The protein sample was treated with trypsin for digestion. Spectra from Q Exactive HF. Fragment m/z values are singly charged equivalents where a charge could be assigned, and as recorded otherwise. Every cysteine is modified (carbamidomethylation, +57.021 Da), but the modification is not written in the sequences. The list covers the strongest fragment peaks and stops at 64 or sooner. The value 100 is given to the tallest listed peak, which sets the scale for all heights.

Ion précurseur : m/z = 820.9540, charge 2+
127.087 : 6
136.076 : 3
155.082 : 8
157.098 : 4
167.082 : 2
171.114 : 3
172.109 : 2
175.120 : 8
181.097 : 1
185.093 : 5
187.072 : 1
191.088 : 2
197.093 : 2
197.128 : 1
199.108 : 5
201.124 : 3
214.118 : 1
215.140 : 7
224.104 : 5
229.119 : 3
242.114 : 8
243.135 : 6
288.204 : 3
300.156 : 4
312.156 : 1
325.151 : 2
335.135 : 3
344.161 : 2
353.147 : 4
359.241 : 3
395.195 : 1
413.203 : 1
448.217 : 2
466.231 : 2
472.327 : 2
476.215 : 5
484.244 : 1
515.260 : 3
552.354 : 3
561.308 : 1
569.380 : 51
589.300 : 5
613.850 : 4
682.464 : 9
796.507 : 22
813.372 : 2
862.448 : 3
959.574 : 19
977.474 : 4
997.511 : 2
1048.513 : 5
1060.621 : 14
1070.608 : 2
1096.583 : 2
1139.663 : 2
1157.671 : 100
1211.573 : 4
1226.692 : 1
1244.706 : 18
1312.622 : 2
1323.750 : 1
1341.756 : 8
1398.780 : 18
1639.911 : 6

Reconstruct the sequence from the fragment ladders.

The precursor sits at m/z 820.9540 with charge 2+, so the neutral mass is 1639.893 Da.

Beginning at water plus a proton (19.018), read the y ions from the C-terminus:
y1 175.120: +156.102 = R
y2 288.204: +113.084 = L/I
y3 359.241: +71.037 = A
y4 472.327: +113.086 = L/I
y5 569.380: +97.053 = P
y6 682.464: +113.084 = L/I
y7 796.507: +114.043 = N
y8 959.574: +163.067 = Y
y9 1060.621: +101.047 = T
y10 1157.671: +97.050 = P
y11 1244.706: +87.035 = S
y12 1341.756: +97.050 = P
y13 1398.780: +57.024 = G
From the final y ion to the full peptide (MH+): 242.12 = maybe E + L/I, or K + N, or N + Q; order not shown

The b-ion series, read from the N-terminus, with a start of 1.007 (one proton):
b2 243.135: +242.128 = maybe E + L/I, or K + N; order not shown
b3 300.156: +57.021 = G
b5 484.244: +184.088 = maybe P + S; order not shown

Together the steps give (242.128 Da)GPSPTYNLPLALR, with each open stretch written as its mass. Any L could be I.

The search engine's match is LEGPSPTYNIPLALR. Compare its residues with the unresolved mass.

- LE: calculated 242.127, observed 242.128
The whole peptide comes to 1639.893 Da, against 1639.893 measured.

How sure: very high
Assigned peaks:
mz,ion
1157.671,y10
569.380,y5
796.507,y7
959.574,y8
1244.706,y11
1398.780,y13
1060.621,y9
682.464,y6
1341.756,y12
175.120,y1
155.082,int(GP)
242.114,int(GPS)
215.140,a2
243.135,b2
127.087,int(GP-CO)
589.300,int(PTYNI)
185.093,int(PS)
199.108,int(PT)
224.104,int(GPS-H2O)
476.215,int(PTYN)
157.098,int(PS-CO)
300.156,b3
613.850,y11-H2O²⁺
359.241,y3
552.354,y5-NH3
136.076,imm(Y)
171.114,int(PT-CO)
288.204,y2
466.231,b5-H2O
1139.663,y10-H2O
167.082,int(PS-H2O)
472.327,y4
1323.750,y12-H2O
484.244,b5
1226.692,y11-H2O
181.097,int(PT-H2O)
187.072,int(EG)